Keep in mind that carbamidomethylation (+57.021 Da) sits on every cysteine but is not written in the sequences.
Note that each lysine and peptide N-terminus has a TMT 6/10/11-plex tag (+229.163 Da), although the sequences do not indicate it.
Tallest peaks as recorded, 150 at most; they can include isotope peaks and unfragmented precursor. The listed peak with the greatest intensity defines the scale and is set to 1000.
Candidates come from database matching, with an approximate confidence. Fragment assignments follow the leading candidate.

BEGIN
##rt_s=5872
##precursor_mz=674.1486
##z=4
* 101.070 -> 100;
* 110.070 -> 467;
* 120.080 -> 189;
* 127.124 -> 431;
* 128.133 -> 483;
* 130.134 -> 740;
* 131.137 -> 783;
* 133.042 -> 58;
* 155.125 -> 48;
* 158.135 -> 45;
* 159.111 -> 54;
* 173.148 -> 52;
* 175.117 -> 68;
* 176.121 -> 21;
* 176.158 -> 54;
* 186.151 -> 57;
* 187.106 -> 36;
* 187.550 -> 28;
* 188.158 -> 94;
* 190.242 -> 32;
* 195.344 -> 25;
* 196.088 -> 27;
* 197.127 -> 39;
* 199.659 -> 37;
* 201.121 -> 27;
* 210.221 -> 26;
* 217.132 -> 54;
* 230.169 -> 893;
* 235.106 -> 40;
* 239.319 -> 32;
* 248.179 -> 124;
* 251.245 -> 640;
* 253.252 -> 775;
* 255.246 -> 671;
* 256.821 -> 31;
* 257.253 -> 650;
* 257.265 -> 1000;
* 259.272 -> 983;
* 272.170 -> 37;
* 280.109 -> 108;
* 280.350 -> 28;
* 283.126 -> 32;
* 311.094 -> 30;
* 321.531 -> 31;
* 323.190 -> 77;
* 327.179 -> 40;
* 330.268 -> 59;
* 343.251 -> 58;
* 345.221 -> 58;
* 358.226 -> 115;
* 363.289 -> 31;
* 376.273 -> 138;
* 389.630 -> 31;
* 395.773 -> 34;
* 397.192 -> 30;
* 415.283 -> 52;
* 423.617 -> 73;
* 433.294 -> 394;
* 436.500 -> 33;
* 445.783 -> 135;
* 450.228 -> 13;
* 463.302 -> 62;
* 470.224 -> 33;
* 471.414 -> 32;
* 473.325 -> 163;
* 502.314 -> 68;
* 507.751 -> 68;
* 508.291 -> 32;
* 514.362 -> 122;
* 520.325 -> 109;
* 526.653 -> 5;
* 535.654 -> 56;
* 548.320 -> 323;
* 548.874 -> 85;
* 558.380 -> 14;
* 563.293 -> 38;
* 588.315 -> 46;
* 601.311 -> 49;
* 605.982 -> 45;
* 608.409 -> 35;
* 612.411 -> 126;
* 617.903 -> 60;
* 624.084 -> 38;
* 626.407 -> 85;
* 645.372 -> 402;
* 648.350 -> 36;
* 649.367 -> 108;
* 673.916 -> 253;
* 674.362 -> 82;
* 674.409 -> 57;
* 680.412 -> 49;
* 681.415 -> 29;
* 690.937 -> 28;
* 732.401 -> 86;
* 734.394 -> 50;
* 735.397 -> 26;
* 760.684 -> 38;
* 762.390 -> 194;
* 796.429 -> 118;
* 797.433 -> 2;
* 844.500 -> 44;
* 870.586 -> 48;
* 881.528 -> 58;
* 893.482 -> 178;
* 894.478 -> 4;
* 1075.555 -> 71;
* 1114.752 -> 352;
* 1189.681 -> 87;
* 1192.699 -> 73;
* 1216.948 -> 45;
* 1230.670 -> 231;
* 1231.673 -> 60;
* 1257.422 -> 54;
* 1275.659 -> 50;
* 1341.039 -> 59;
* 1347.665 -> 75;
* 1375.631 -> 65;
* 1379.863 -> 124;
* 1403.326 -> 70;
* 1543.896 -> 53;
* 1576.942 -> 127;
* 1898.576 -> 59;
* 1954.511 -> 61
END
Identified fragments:
| m/z | ion |
|---|---|
| 376.273 | y1 +K |
| 433.294 | y2 +G |
| 548.320 | y3 +N(deam) |
| 645.372 | y4 +P |
| 323.190 | y4^2 |
| 732.401 | y5 +S |
| 514.362 | b5^2 |
| 1114.752 | b6 +S |
| 626.407 | b7^2 +H |
| 1379.863 | b8 +Q |
| 415.283 | y2-H2O |
| 548.874 | b6-H2O^2 |
| 101.070 | imm(Q) |
| 110.070 | imm(H) |
| 230.169 | whole tag |
| 127.124 | tag reporter |
| 128.133 | tag reporter |
| 130.134 | tag reporter |
| 131.137 | tag reporter |
Possible identities: {"KLILTSHQQNVQLSPN(deam)GK": "90%", "LKILTSHQQNVQLSPN(deam)GK": "5%"}
The peaks leave doubt about the order of one residue pair.
Mods: deamidation on N16
Elemental formula: C111[13C]12H208N29[15N]3O34
Mass error: -7.1 ppm
Explained intensity: 36%
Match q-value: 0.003
Measured neutral mass: 2692.565 Da
Order not shown by the fragments: K1-T5, Q9-L13

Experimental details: The material is from Mytilus galloprovincialis. Experimental condition: material: oocytes; multiplexed conditions: seawater control, DMSO 1.5 M, ethylene glycol 1.5 M, each cryoprotectant with flash freezing or monitored slow freezing; fraction: 7. Digestion enzyme: trypsin. Data acquired on LTQ Orbitrap Elite.